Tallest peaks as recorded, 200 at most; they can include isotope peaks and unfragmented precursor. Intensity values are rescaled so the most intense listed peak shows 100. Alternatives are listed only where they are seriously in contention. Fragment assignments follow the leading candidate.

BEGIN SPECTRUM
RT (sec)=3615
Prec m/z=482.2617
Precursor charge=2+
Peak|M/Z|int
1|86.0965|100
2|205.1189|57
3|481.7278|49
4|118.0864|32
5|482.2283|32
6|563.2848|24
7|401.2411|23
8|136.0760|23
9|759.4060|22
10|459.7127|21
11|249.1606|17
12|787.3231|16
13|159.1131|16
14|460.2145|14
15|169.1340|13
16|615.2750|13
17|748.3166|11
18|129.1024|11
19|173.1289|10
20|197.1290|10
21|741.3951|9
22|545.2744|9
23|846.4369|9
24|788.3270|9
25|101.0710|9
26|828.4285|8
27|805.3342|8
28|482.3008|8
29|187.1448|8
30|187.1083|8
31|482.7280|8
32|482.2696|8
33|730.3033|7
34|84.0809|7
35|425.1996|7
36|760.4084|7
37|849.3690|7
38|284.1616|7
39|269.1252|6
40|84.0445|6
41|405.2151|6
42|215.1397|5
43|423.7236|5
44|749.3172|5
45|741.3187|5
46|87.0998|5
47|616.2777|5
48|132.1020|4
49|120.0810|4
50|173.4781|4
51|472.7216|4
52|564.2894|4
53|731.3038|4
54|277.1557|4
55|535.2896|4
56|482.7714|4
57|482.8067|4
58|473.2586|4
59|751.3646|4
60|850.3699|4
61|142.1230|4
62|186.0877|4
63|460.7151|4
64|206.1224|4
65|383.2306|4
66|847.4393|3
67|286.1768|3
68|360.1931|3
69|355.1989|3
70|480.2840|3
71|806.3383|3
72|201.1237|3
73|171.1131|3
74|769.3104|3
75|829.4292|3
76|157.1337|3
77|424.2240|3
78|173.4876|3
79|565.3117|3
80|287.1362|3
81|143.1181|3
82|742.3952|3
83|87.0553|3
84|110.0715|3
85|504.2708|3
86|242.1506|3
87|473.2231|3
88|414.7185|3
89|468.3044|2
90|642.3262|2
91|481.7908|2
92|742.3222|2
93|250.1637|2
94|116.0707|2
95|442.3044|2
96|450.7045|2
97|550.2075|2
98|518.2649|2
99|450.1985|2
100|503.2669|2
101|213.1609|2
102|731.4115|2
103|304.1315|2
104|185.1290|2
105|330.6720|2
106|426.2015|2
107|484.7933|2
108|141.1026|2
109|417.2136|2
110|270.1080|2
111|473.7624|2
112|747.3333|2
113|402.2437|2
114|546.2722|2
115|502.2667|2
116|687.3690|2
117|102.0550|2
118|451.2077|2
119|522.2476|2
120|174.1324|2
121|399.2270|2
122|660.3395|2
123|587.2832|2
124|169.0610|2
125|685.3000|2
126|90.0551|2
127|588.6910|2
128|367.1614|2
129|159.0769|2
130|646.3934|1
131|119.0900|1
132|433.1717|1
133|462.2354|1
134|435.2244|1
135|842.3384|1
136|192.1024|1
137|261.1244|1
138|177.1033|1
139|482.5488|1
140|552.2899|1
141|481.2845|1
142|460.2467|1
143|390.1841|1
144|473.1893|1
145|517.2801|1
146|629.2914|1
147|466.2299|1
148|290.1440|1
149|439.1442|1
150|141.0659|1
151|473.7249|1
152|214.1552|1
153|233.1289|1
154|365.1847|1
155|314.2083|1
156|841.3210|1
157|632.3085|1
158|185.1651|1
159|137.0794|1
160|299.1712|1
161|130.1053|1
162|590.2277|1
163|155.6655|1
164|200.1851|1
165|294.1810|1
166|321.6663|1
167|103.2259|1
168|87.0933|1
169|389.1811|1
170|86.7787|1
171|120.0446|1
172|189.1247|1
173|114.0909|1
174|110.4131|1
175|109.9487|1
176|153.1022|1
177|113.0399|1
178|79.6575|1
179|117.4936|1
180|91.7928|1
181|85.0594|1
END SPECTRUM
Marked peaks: y1 (118.09) | y2 (205.12) | y4 (401.24) | y7 (687.37) | b2 (277.16) | b3 (405.22) | b4 (462.24) | b5 (563.28) | b6 (660.34) | b7 (759.41) | b8 (846.44) | y2-18 (187.11) | y3-18 (286.18) | y4-18 (383.23) | b5-18 (545.27) | b6-18 (642.33) | b7-18 (741.40) | b8-18 (828.43) | a2 (249.16) | a5 (535.29) | a7 (731.41) | prec-18(2+) (473.26) | internal GT-18 (141.07) | internal GT (159.08) | internal PV-28 (169.13) | internal QG (186.09) | internal PV (197.13) | internal IQ-28 (214.16) | internal IQ (242.15) | internal QGT-18 (269.13) | internal PVS (284.16) | internal QGT (287.14) | internal IQG (299.17) | internal GTPV (355.20) | imm(Q-17) (84.04) | imm(L/I) (86.10) | imm(Q) (101.07) | imm(Y) (136.08) | y1 M+1 (119.09) | imm(Y) M+1 (137.08) | y2 M+1 (206.12) | a2 M+1 (250.16) | y4 M+1 (402.24) | prec-18(2+) M+1 (473.76) | b5 M+1 (564.29) | b7-18 M+1 (742.40) | b7 M+1 (760.41) | b8-18 M+1 (829.43) | b8 M+1 (847.44)
First choice: YIQGTPVSV
Estimated probability: 99%
Chemical formula: C44H70N10O14
Precursor error: +1.6 ppm
Share of listed intensity explained: 48%
Cleavages seen: 7 of 8
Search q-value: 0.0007
Measured neutral mass: 962.509 Da
Residues whose order the peaks leave open: Y1-I2

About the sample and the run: The sample comes from Homo sapiens. Recorded for this sample: run type: fraction series; strain: SK-N-MC expressing HLA-A*02:01; material: cells; health: Ewing sarcoma; treatment: interferon gamma; dose: 100 IU/mL; time: 24 h; extract: HLA class I peptides (bb7.2 immunoprecipitation); fraction: 5. Digestion enzyme: none used. Tandem mass spectra were obtained on Orbitrap Fusion by means of HCD fragmentation.